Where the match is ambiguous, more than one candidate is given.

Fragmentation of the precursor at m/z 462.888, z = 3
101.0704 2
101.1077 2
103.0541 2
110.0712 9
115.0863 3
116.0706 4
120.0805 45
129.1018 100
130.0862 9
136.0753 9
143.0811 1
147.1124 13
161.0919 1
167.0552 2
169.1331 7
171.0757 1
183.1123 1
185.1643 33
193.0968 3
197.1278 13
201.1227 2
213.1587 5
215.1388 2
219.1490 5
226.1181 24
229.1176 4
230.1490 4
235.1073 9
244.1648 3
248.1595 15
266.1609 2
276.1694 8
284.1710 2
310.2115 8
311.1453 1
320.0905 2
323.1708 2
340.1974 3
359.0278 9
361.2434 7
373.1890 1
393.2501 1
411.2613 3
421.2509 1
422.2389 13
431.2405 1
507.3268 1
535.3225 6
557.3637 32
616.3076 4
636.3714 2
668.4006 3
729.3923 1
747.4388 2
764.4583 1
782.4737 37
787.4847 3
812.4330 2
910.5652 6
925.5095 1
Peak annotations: y1-H2O = 129.10; F immonium = 120.08; y1 = 147.11; y1-NH3 = 130.09; H immonium = 110.07; Y immonium = 136.08; a3 = 276.17; a2 = 219.15; y2 = 284.17; K immonium = 101.11; y2-H2O = 266.16; Q immonium = 101.07; y3 = 431.24
Best hit: FVGDM(+15.99)YVQFHK
ID confidence: 0.90
Close rivals: none
Elemental formula: C65H91N15O17S | Monoisotopic mass: 1385.6438 Da | Share of listed intensity explained: 41% | Neutral mass: 1385.642 Da
Probably mixed in: VLDFKPQPVITK/3 at m/z 462.28, with b2 = 213.16; y2 = 248.16; y3 = 361.24; y5 = 557.36; y7 = 782.47; b8 = 925.51

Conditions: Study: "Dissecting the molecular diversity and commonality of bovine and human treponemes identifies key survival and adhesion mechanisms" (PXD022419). Digest: trypsin. Mass spectrometer: Q Exactive.